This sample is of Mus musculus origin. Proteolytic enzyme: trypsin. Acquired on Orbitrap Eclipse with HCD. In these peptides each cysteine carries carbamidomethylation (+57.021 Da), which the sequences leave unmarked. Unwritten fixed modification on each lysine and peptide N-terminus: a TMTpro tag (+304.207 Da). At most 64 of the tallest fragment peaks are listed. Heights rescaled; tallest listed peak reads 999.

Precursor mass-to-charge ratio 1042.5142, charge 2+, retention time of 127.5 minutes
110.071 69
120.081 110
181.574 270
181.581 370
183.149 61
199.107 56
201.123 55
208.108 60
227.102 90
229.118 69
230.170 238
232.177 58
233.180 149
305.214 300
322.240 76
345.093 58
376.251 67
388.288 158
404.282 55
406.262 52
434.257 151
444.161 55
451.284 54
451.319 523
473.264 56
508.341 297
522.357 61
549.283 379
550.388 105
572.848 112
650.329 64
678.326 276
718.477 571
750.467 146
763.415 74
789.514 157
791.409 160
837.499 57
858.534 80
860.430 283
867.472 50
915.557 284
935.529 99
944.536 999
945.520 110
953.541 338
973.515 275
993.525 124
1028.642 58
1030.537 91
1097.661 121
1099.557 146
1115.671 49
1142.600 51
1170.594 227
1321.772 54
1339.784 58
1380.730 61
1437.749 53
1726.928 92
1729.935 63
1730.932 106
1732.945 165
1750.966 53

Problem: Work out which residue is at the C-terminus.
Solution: Lysine [K].

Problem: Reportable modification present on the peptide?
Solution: Yes. Present: phosphorylation on S5 and phosphorylation on S8.

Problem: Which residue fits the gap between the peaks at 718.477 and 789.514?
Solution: The gap comes to 71.037. The residue that fits is alanine (A), residue mass 71.037.

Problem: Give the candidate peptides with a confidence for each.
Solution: EDELS[+79.9663]IGS[+79.9663]APLGK
P(correct): 99%

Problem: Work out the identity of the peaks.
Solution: 305.214: intact tag, 406.262: a1, 434.257: b1, 451.319: y1, 508.341: y2, 549.283: b2, 650.329: a3, 678.326: b3, 718.477: y4, 763.415: a4, 789.514: y5, 791.409: b4, 858.534: y6-H3PO4, 860.430: b5-H3PO4, 915.557: y7-H3PO4, 973.515: b6-H3PO4, 993.525: prec-H3PO4^2, 1028.642: y8-H3PO4, 1030.537: b7-H3PO4

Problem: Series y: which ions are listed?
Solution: y1, y2, y4 and y5.